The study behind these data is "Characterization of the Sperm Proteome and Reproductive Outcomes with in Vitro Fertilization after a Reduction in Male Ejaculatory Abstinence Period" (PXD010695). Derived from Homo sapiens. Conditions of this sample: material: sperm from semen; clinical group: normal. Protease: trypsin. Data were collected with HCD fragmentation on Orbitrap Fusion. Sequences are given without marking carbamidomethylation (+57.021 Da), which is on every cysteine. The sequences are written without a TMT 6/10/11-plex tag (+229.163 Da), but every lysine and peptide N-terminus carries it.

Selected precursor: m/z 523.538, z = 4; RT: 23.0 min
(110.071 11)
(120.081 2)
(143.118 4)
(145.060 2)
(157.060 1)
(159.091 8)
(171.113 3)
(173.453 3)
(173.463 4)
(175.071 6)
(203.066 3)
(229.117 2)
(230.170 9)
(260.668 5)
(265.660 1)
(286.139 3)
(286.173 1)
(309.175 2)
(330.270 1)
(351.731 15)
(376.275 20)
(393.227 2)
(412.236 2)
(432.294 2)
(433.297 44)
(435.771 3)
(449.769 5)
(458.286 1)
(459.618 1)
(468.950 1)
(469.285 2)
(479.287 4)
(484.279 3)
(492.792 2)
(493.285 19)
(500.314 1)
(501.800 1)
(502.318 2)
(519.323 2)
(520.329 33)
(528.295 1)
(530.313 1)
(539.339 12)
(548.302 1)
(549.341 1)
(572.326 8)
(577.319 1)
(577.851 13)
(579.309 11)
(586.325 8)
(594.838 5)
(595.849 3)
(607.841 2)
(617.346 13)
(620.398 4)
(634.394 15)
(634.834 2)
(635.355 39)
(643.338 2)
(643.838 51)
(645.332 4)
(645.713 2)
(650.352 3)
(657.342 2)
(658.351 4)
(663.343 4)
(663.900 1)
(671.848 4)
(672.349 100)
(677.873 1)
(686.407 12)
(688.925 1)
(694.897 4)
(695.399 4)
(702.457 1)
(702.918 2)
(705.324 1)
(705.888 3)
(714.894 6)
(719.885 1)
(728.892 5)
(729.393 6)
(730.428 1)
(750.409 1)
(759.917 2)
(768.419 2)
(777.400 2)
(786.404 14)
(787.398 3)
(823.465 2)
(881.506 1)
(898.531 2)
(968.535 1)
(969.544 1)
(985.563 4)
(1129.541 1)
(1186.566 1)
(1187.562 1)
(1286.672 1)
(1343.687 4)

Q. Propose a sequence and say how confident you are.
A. NRPTSISWDGLDSGK
ID confidence: firm, 99%

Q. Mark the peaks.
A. 376.275 -> y1; 433.297 -> y2; 520.329 -> y3; 260.668 -> y3²⁺; 635.355 -> y4; 500.314 -> b2; 393.227 -> b5²⁺; 898.531 -> b6; 449.769 -> b6²⁺; 985.563 -> b7; 493.285 -> b7²⁺; 586.325 -> b8²⁺; 1286.672 -> b9; 643.838 -> b9²⁺; 1343.687 -> b10; 672.349 -> b10²⁺; 728.892 -> b11²⁺; 786.404 -> b12²⁺; 502.318 -> y3-H2O; 617.346 -> y4-H2O; 309.175 -> y4-H2O²⁺; 730.428 -> y5-H2O; 645.332 -> y10-NH3²⁺; 768.419 -> b5-NH3; 881.506 -> b6-NH3; 968.535 -> b7-NH3; 484.279 -> b7-H2O²⁺; 577.319 -> b8-H2O²⁺; 634.834 -> b9-H2O²⁺; 663.343 -> b10-H2O²⁺; 719.885 -> b11-H2O²⁺; 777.400 -> b12-H2O²⁺; 143.118 -> GL-CO internal; 145.060 -> SG internal; 171.113 -> GL internal; 175.071 -> DS-CO internal; 203.066 -> DS internal; 229.117 -> LD internal; 286.139 -> PTS internal; 159.091 -> immonium W; 230.170 -> tag ion; 729.393 -> b11²⁺ iso1; 969.544 -> b7-NH3 iso1

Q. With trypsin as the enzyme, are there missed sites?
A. None were missed.

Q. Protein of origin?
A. Phosphatidylethanolamine-binding protein 1 (PEBP1, P30086), residues 48 to 62.

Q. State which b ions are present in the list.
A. b2, b5, b6, b7, b8, b9, b10, b11 and b12.

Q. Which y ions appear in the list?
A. y1, y2, y3 and y4.